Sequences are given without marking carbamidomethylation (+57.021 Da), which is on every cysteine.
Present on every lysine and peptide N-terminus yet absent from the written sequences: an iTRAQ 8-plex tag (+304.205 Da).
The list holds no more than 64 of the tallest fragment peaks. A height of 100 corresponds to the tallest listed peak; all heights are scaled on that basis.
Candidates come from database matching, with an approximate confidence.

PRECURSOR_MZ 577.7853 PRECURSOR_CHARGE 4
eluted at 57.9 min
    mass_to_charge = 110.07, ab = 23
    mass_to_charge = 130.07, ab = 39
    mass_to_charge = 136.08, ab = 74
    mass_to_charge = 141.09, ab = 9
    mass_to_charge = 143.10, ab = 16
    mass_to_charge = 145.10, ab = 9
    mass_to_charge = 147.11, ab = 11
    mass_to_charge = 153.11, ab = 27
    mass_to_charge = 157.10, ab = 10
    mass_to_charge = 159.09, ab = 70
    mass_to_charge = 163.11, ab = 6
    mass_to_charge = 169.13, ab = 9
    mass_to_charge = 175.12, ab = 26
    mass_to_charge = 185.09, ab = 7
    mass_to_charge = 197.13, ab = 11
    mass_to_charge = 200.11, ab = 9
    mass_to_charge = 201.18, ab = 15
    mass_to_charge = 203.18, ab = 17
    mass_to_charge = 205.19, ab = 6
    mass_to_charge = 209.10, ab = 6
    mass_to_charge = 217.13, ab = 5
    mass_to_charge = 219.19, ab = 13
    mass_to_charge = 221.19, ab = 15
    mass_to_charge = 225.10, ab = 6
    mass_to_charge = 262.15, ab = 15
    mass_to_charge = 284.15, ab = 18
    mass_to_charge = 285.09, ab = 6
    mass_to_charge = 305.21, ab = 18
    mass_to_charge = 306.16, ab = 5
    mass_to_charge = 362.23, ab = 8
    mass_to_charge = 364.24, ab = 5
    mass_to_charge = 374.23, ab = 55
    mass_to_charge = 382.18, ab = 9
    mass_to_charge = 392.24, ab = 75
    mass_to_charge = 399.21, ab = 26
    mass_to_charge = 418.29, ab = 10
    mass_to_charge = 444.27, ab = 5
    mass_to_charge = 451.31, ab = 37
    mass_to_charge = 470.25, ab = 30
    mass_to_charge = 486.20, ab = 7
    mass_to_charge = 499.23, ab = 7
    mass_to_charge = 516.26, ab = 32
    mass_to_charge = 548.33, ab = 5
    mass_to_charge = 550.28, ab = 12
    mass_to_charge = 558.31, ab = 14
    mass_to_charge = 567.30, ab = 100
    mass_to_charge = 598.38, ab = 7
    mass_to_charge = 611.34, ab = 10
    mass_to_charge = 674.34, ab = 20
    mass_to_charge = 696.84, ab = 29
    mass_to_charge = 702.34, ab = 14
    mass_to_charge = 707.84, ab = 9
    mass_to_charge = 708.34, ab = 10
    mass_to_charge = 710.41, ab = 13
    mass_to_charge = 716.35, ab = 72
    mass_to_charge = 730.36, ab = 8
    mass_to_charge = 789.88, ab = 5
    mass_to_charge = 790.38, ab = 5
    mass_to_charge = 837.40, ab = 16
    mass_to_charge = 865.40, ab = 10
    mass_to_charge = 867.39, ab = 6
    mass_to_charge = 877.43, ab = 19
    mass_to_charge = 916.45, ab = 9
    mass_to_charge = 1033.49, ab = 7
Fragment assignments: 110.07 [H immonium], 136.08 [Y immonium], 157.10 [PS-CO internal], 159.09 [W immonium], 175.12 [y1+], 185.09 [PS internal], 200.11 [y3++], 209.10 [AH internal], 225.10 [HS internal], 262.15 [y2+], 284.15 [y5++], 306.16 [y7+++], 382.18 [y3-NH3+], 399.21 [y3+], 470.25 [y4+], 486.20 [PSWD internal], 516.26 [DPFR internal], 550.28 [y5-NH3+], 558.31 [b3-H2O+], 567.30 [y5+], 696.84 [b9++], 702.34 [PFRDW internal], 707.84 [y11-NH3++], 708.34 [y11-NH3++ M+1], 716.35 [y11++], 730.36 [y6+], 789.88 [b10++], 865.40 [PFRDWY internal], 877.43 [b5+], 916.45 [y7+]
Proposed peptides:
* SPSWDPFRDWYPAHSR | 99%
Elemental formula: C100[13C]7H146N29[15N]O28
Monoisotopic mass: 2307.1128 Da
Precursor error: -0.3 ppm
Cleavages seen: 8 of 15
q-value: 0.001
Residues the ladder does not order: S1-D5, P6-D9

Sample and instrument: Sample species: Sus scrofa domesticus. The sample: run type: fraction series; strain: Duroc x Landrace x Large White crossbred; material: longissimus dorsi skeletal muscle; multiplexed diets: control (1.31% lysine), lysine deficiency (0.83% lysine), lysine rescue, pooled reference; fraction: 12. Digestion of the proteins employed trypsin. Measured on Orbitrap Fusion (HCD).